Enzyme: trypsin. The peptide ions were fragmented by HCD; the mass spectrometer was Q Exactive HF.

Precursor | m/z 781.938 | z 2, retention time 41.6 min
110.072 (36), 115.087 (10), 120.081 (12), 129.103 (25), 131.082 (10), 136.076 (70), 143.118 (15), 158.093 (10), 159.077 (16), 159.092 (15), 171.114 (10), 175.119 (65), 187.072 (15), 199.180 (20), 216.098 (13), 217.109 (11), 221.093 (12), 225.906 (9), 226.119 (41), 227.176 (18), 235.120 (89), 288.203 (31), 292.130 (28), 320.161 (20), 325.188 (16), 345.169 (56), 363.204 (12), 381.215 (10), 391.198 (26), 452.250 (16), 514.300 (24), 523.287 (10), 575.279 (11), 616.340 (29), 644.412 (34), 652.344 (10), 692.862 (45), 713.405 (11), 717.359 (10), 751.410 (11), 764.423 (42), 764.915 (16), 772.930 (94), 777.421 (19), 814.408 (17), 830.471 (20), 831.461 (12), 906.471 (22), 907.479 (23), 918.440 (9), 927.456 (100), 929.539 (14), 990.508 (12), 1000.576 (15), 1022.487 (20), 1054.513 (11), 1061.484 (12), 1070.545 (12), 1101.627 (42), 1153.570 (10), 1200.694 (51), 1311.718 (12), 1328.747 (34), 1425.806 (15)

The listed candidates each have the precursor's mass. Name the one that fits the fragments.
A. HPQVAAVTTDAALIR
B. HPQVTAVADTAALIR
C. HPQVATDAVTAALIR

B (HPQVTAVADTAALIR).

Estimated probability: 0.99
Fragment matches: 772.930 [p-H2O++], 235.120 [b2+], 175.119 [y1+], 345.169 [b3-H2O+], 1200.694 [y12+], 1101.627 [y11+], 226.119 [internal-PQ], 110.072 [immonium H], 1328.747 [y13+], 644.412 [y6+], 288.203 [y2+], 199.180 [internal-LI-CO], 830.471 [y8+], 227.176 [internal-LI], 159.077 [internal-AD-CO], 325.188 [internal-PQV], 1000.576 [y10+], 187.072 [internal-AD], 143.118 [internal-AV-CO], 1425.806 [y14+], 929.539 [y9+], 1311.718 [y13-NH3+], 713.405 [y14++], 217.109 [b2-H2O+], 158.093 [y1-NH3+], 171.114 [internal-AV]